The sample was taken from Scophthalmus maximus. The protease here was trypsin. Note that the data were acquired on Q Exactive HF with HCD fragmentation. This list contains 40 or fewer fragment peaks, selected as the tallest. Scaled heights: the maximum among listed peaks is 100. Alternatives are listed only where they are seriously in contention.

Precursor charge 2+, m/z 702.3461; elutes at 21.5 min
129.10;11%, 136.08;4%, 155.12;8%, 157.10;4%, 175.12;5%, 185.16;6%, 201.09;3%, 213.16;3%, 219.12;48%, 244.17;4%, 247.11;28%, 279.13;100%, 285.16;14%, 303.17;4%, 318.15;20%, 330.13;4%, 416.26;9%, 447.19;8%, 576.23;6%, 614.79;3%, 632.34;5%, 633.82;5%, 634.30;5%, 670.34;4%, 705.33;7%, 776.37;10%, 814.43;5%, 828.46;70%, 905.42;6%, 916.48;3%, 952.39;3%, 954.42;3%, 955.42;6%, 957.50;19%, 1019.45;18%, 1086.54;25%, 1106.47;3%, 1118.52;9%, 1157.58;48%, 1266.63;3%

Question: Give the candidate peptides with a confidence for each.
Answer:
1) M(ox)VAEEPVTDIGAR | 99%

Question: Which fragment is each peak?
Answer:
| m/z | ion |
|---|---|
| 175.12 | y1 +R |
| 303.17 | y3 +GA |
| 416.26 | y4 +I |
| 632.34 | y6 +TD |
| 828.46 | y8 +PV |
| 957.50 | y9 +E |
| 1086.54 | y10 +E |
| 1157.58 | y11 +A |
| 247.11 | b2 +M(ox)V |
| 318.15 | b3 +A |
| 447.19 | b4 +E |
| 576.23 | b5 +E |
| 219.12 | a2 |
| 670.34 | precursor-CH4SO++ |
| 201.09 | int. AE |
| 330.13 | int. AEE |

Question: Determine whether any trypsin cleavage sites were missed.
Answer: No site was missed.

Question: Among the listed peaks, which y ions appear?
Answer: y1, y3, y4, y6, y8, y9, y10 and y11.

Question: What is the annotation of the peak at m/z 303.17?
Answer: The annotation at m/z 303.17 is y3, which stands for the last 3 residues (GAR), charge 1+.